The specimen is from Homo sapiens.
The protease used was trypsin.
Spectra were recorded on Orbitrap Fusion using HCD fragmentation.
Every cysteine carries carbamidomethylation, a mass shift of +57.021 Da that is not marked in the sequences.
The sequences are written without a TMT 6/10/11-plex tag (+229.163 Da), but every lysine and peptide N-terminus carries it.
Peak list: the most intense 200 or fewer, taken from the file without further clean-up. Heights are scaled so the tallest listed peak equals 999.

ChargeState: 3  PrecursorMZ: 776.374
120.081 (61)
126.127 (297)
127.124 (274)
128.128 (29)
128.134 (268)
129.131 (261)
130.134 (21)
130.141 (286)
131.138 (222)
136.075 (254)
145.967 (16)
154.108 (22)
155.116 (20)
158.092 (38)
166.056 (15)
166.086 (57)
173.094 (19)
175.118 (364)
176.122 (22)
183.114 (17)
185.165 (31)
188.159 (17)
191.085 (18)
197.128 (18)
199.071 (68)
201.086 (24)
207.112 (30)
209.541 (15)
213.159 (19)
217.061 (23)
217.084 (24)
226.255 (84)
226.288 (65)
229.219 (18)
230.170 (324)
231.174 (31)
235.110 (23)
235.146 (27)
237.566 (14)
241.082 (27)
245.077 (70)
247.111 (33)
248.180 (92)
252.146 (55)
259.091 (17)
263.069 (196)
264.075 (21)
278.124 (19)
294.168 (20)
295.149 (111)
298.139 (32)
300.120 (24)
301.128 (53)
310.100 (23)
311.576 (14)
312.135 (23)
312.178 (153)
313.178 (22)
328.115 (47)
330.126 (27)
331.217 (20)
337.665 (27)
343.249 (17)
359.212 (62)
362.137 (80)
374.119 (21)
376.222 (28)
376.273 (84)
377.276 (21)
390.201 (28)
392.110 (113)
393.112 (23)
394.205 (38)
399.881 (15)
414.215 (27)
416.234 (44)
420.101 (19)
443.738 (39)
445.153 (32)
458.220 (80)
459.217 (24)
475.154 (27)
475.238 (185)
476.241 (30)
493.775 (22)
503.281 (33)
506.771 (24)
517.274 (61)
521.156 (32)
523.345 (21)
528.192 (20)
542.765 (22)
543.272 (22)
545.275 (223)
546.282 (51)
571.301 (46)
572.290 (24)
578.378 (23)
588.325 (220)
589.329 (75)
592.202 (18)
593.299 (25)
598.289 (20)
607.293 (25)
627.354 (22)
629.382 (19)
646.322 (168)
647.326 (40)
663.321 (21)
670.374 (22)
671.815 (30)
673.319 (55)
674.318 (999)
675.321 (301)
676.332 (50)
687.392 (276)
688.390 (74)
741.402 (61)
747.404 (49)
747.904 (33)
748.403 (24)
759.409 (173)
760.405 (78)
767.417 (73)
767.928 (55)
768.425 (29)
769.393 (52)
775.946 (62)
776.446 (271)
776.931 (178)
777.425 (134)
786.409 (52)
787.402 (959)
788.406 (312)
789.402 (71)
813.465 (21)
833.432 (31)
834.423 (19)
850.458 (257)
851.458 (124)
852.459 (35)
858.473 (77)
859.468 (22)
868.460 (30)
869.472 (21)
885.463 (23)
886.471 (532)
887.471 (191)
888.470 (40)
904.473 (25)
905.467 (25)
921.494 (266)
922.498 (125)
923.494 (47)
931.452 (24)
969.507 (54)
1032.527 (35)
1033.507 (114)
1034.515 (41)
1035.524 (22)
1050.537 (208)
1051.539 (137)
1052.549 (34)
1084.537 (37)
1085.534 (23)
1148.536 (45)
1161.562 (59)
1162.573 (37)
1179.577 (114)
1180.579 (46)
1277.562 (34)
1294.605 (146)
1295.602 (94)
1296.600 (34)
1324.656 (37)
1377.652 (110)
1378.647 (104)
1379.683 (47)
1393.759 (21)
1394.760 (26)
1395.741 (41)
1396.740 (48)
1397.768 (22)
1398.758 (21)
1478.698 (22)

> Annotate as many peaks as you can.
* 175.118 = y1
* 312.178 = y2
* 475.238 = y3
* 588.325 = y4
* 687.392 = y5
* 850.458 = y6
* 921.494 = y7
* 1050.537 = y8
* 1179.577 = y9
* 1294.605 = y10
* 359.212 = b1
* 416.234 = b2
* 545.275 = b3
* 674.318 = b4
* 787.402 = b5
* 886.471 = b6
* 1033.507 = b7
* 1148.536 = b8
* 158.092 = y1-NH3
* 294.168 = y2-H2O
* 295.149 = y2-NH3
* 571.301 = y4-NH3
* 833.432 = y6-NH3
* 904.473 = y7-NH3
* 1032.527 = y8-H2O
* 1161.562 = y9-H2O
* 769.393 = b5-H2O
* 868.460 = b6-H2O
* 969.507 = b7-CH4SO
* 1084.537 = b8-CH4SO
* 331.217 = a1
* 646.322 = a4
* 759.409 = a5
* 858.473 = a6
* 185.165 = internal LV-CO
* 201.086 = internal EA
* 213.159 = internal LV
* 217.084 = internal DE-CO
* 241.082 = internal EE-H2O
* 245.077 = internal DE
* 247.111 = internal VM[+15.9949]
* 259.091 = internal EE
* 263.069 = internal M[+15.9949]D
* 301.128 = internal YH
* 362.137 = internal VM[+15.9949]D
* 374.119 = internal DEE
* 376.222 = internal YVL
* 392.110 = internal M[+15.9949]DE
* 414.215 = internal LYH
* 445.153 = internal DEEA
* 521.156 = internal M[+15.9949]DEE
* 136.075 = immonium Y
* 230.170 = intact tag
* 126.127 = tag reporter
* 127.124 = tag reporter
* 128.128 = tag reporter
* 128.134 = tag reporter
* 129.131 = tag reporter
* 130.134 = tag reporter
* 130.141 = tag reporter
* 131.138 = tag reporter
* 176.122 = y1 iso1
* 231.174 = intact tag iso1
* 264.075 = internal M[+15.9949]D iso1
* 313.178 = y2 iso1
* 393.112 = internal M[+15.9949]DE iso1
* 476.241 = y3 iso1
* 546.282 = b3 iso1
* 589.329 = y4 iso1
* 647.326 = a4 iso1
* 675.321 = b4 iso1
* 688.390 = y5 iso1
* 788.406 = b5 iso1
* 851.458 = y6 iso1
* 852.459 = y6 iso2
* 887.471 = b6 iso1
* 888.470 = b6 iso2
* 922.498 = y7 iso1
* 923.494 = y7 iso2
* 1034.515 = b7 iso1
* 1035.524 = b7 iso2
* 1051.539 = y8 iso1
* 1052.549 = y8 iso2
* 1085.534 = b8-CH4SO iso1
* 1162.573 = y9-H2O iso1
* 1180.579 = y9 iso1
* 1295.602 = y10 iso1
* 1296.600 = y10 iso2

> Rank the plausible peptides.
EGEELVM[+15.9949]DEEAYVLYHR (confident, 99%)

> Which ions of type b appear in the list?
b1, b2, b3, b4, b5, b6, b7 and b8.

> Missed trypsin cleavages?
Missed cleavages: none.